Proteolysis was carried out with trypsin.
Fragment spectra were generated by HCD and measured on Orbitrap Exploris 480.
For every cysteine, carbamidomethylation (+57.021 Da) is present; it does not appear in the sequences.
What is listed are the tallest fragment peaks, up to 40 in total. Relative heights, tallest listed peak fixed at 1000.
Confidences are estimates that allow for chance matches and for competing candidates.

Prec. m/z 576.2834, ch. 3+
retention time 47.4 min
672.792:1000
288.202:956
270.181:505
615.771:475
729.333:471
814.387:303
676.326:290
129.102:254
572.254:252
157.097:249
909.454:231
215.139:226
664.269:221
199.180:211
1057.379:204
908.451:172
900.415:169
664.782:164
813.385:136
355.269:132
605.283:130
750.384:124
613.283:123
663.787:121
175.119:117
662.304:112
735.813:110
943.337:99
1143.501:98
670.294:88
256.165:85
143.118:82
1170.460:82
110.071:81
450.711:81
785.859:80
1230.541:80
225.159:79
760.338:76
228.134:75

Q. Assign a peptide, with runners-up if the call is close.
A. {"VGLINSGGESHGESDLR": 0.99}

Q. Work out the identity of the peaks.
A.
672.79,y13(2+)
288.20,y2
270.18,b3
615.77,y12(2+)
729.33,y14(2+)
814.39,y16(2+)
676.33,y6
129.10,a2
572.25,y11(2+)
157.10,b2
900.42,y8
813.39,y7
663.79,y13-18(2+)
175.12,y1
1143.50,y11
110.07,immonium H
450.71,y8(2+)
1230.54,y12
228.13,IN internal

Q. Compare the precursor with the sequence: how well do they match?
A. Error +0.1 ppm vs. calculated m/z 576.2833.